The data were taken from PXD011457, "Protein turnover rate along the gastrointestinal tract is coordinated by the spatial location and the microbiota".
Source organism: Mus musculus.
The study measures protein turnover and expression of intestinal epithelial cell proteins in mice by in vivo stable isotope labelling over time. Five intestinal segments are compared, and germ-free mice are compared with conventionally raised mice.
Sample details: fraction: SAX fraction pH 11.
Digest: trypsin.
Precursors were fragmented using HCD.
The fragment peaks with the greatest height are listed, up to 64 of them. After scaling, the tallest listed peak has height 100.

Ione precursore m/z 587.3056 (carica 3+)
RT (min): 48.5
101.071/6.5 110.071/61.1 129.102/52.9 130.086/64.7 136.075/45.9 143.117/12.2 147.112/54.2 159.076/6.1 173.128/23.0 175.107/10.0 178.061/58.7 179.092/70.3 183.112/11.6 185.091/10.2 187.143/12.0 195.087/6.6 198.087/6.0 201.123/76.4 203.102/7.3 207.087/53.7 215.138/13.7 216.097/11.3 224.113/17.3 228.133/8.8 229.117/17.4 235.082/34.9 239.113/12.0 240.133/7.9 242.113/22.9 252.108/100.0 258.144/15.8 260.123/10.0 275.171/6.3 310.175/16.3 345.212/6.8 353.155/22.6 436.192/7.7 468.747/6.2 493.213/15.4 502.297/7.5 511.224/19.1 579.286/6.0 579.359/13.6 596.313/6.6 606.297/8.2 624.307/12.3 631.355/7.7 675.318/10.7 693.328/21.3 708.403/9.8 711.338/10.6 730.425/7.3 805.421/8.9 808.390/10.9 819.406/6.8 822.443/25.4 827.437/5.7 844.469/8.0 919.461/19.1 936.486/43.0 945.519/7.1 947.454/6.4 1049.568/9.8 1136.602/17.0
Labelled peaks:
| m/z | ion |
|---|---|
| 147.112 | y1 +K |
| 310.175 | y2 +Y |
| 579.359 | y4 +RL |
| 708.403 | y5 +E |
| 822.443 | y6 +N |
| 936.486 | y7 +N |
| 468.747 | y7^2 |
| 1049.568 | y8 +L |
| 1136.602 | y9 +S |
| 252.108 | b2 +[Carbamidomethyl]-GH |
| 353.155 | b3 +T |
| 511.224 | b5 +TG |
| 624.307 | b6 +L |
| 711.338 | b7 +S |
| 129.102 | y1-H2O |
| 130.086 | y1-NH3 |
| 805.421 | y6-NH3 |
| 919.461 | y7-NH3 |
| 436.192 | b4-H2O |
| 493.213 | b5-H2O |
| 606.297 | b6-H2O |
| 693.328 | b7-H2O |
| 224.113 | a2 |
| 596.313 | a6 |
| 159.076 | internal TG |
| 173.128 | internal LS-CO |
| 175.107 | internal TT-CO |
| 183.112 | internal LS-H2O |
| 185.091 | internal TT-H2O |
| 201.123 | internal LS |
| 203.102 | internal TT |
| 228.133 | internal LN |
| 239.113 | internal HT |
| 240.133 | internal GLS-H2O |
| 242.113 | internal TTG-H2O |
| 258.144 | internal GLS |
| 260.123 | internal TTG |
| 110.071 | imm. H |
| 136.075 | imm. Y |
Likeliest peptide: [Carbamidomethyl]-GHTTGLSLNNERLYK (moderate, 65%) / GH[Carbamidomethyl]TTGLSLNNERLYK (very weak, 5%)